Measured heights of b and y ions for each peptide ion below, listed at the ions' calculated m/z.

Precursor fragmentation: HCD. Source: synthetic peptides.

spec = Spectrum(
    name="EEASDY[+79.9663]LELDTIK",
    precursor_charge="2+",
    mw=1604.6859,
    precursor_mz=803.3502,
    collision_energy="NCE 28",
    mz=np.array([147.113,259.092,260.197,330.130,361.245,476.271,589.356,638.789,674.308,718.398,831.482,1074.512,1189.539,1276.571,1347.608]),
    ab=np.array([31,55,15,16,28,83,65,57,69,66,64,72,64,100,62]),
    ion=["y1","b2","y2","b3","y3","y4","y5","y10(2+)","y11(2+)","y6","y7","y8","y9","y10","y11"]
)

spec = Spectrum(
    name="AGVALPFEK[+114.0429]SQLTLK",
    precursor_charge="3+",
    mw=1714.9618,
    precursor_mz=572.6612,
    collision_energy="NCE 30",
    mz=np.array([129.066,147.113,228.134,260.197,299.171,361.245,412.255,466.282,474.329,530.803,602.387,604.338,652.864,689.419,709.406,744.925,785.419,822.970,931.557,1060.600,1207.668,1304.721]),
    ab=np.array([3,8,14,5,8,4,2,2,3,1,2,4,100,7,17,9,1,3,4,5,4,8]),
    ion=["b2","y1","b3","y2","b4","y3","b5","y7(2+)","y4","y8(2+)","y5","y9(2+)","y10(2+)","y6","y11(2+)","y12(2+)","b8","y14(2+)","y7","y8","y9","y10"]
)

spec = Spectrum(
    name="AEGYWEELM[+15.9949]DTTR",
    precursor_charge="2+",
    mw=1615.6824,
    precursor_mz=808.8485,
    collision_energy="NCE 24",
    mz=np.array([175.119,201.087,258.108,276.167,377.214,421.172,492.241,598.766,607.251,639.277,680.298,708.809,736.294,752.361,865.336,881.403,978.420,1010.446,1196.525,1416.610]),
    ab=np.array([5,22,27,9,10,28,17,32,25,35,5,17,11,38,14,63,4,100,93,13]),
    ion=["y1","b2","b3","y2","y3","b4","y4","y9(2+)","b5","y5","y10(2+)","y11(2+)","b6","y6","b7","y7","b8","y8","y9","y11"]
)

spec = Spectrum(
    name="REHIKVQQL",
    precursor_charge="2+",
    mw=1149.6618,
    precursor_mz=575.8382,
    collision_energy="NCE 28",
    mz=np.array([260.160,286.151,382.232,388.219,423.210,446.262,510.291,536.294,615.382,664.389,763.457,891.516]),
    ab=np.array([38,8,8,38,23,31,100,62,23,69,62,77]),
    ion=["y2","b2","b6(2+)","y3","b3","b7(2+)","b8(2+)","b4","y5","b5","b6","b7"]
)

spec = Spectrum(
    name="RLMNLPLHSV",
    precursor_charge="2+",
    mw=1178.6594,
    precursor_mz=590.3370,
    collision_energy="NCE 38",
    mz=np.array([118.086,205.118,270.192,314.684,342.177,363.210,401.233,488.281,515.276,531.797,552.314,628.360,725.413,838.497,975.556]),
    ab=np.array([2,5,1,3,18,4,4,5,32,8,3,60,11,100,2]),
    ion=["y1","y2","b2","b5(2+)","y3","b6(2+)","b3","b8(2+)","b4","b9(2+)","y5","b5","b6","b7","b8"]
)

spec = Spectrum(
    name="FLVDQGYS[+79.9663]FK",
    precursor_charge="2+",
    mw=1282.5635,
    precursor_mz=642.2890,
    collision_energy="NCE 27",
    mz=np.array([147.113,261.160,294.181,360.228,405.165,461.180,475.255,512.213,568.755,603.314,681.264,809.323,823.398,924.350,1023.418,1136.502]),
    ab=np.array([4,100,7,9,3,6,6,4,4,2,15,4,2,53,82,7]),
    ion=["y1","b2","y2","b3","y6(2+)","y3","b4","y8(2+)","y9(2+)","b5","y5","y6","b7","y7","y8","y9"]
)

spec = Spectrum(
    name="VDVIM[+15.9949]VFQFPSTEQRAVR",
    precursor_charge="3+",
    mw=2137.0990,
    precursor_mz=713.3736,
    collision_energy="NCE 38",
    mz=np.array([175.119,215.103,274.187,314.171,315.196,345.224,379.717,427.255,430.241,473.757,522.283,574.291,595.817,629.384,659.847,673.359,733.381,758.427,782.915,856.433,859.474,912.975,946.506,982.501,1020.023,1043.559,1190.628,1192.607,1318.686,1465.755]),
    ab=np.array([49,79,3,61,6,12,2,8,3,3,62,9,45,14,35,2,100,2,77,18,5,5,4,2,1,27,8,1,3,3]),
    ion=["y1","b2","y2","b3","y5(2+)","y3","y6(2+)","b4","y7(2+)","y8(2+)","y9(2+)","b5","y10(2+)","y5","y11(2+)","b6","y12(2+)","y6","y13(2+)","y14(2+)","y7","y15(2+)","y8","b17(2+)","y17(2+)","y9","y10","b10","y11","y12"]
)

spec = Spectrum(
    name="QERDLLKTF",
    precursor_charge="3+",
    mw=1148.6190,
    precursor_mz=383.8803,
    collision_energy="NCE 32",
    mz=np.array([166.086,267.134,378.206,395.229,414.210,492.777,508.313,529.237,642.321,755.405]),
    ab=np.array([100,70,23,53,13,10,20,20,13,57]),
    ion=["y1","y2","b6(2+)","y3","b3","b8(2+)","y4","b4","b5","b6"]
)

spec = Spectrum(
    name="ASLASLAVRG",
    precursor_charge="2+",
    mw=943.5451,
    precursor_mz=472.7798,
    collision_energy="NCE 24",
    mz=np.array([159.076,232.140,272.160,331.209,343.198,393.745,402.246,430.230,435.264,437.261,515.330,543.314,602.362,614.351,673.399,786.483,873.515]),
    ab=np.array([13,6,30,13,22,18,39,5,4,4,29,3,100,2,83,19,3]),
    ion=["b2","y2","b3","y3","b4","y8(2+)","y4","b5","b9(2+)","y9(2+)","y5","b6","y6","b7","y7","y8","y9"]
)

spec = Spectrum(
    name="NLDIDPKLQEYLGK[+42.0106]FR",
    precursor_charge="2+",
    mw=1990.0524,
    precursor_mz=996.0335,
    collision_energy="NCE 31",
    mz=np.array([175.119,228.134,322.187,343.161,492.293,549.314,571.272,662.398,710.901,768.414,824.956,825.462,882.470,909.504,954.504,1082.563,1195.647,1323.742,1420.795,1535.822,1763.933]),
    ab=np.array([6,32,2,19,2,12,6,14,100,2,3,18,6,5,17,29,33,7,56,17,3]),
    ion=["y1","b2","y2","b3","y3","y4","b5","y5","y11(2+)","y12(2+)","y13(2+)","y6","y14(2+)","b8","y7","y8","y9","y10","y11","y12","y14"]
)

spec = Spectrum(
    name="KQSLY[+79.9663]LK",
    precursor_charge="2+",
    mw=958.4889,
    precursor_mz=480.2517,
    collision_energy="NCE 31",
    mz=np.array([147.113,257.161,260.197,344.193,407.199,457.277,503.227,616.311,700.307,703.343,813.391,831.401]),
    ab=np.array([23,10,15,2,6,4,29,13,8,100,29,8]),
    ion=["y1","b2","y2","b3","b6(2+)","b4","y3","y4","b5","y5","b6","y6"]
)

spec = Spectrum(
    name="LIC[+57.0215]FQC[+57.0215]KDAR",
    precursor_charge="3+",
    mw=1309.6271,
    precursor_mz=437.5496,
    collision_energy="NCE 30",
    mz=np.array([175.119,227.175,246.156,361.183,389.187,462.721,489.278,542.737,599.279,649.309,777.367,924.436,1084.466]),
    ab=np.array([11,8,100,14,4,21,11,86,22,39,40,22,3]),
    ion=["y1","b2","y2","y3","y6(2+)","y7(2+)","y4","y8(2+)","y9(2+)","y5","y6","y7","y8"]
)